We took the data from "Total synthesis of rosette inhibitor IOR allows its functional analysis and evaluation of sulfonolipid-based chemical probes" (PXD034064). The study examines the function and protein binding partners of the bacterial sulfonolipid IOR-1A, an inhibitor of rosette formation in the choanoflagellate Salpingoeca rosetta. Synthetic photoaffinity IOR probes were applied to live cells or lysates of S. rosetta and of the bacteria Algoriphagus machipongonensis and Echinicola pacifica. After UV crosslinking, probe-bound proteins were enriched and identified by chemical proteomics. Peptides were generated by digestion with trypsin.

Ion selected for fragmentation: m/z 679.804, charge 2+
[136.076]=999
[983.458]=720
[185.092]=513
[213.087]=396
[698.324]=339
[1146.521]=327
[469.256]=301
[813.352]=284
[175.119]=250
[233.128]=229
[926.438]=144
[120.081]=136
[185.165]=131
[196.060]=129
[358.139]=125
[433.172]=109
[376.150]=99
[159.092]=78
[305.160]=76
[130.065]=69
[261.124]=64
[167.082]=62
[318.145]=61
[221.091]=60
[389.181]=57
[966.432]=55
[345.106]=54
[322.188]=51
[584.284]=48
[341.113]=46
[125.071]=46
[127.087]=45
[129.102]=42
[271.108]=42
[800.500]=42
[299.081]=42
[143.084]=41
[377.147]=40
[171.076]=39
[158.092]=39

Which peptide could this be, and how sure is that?
DPYGLDNDFFR (confident, 99%)

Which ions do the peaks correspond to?
* 175.119 = y1
* 322.188 = y2
* 469.256 = y3
* 584.284 = y4
* 698.324 = y5
* 813.352 = y6
* 926.438 = y7
* 983.458 = y8
* 1146.521 = y9
* 213.087 = b2
* 376.150 = b3
* 433.172 = b4
* 158.092 = y1-NH3
* 305.160 = y2-NH3
* 966.432 = y8-NH3
* 358.139 = b3-H2O
* 185.092 = a2
* 221.091 = YG internal
* 233.128 = PY-CO internal
* 261.124 = PY internal
* 318.145 = PYG internal
* 345.106 = DND internal
* 377.147 = NDF internal
* 120.081 = imm F
* 136.076 = imm Y

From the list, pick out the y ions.
y1, y2, y3, y4, y5, y6, y7, y8 and y9.

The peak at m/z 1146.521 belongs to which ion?
The m/z 1146.521 peak is y9, meaning the last 9 residues (YGLDNDFFR), charge 1+.

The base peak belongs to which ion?
The signal at m/z 136.076 corresponds to imm Y, namely the immonium ion of tyrosine.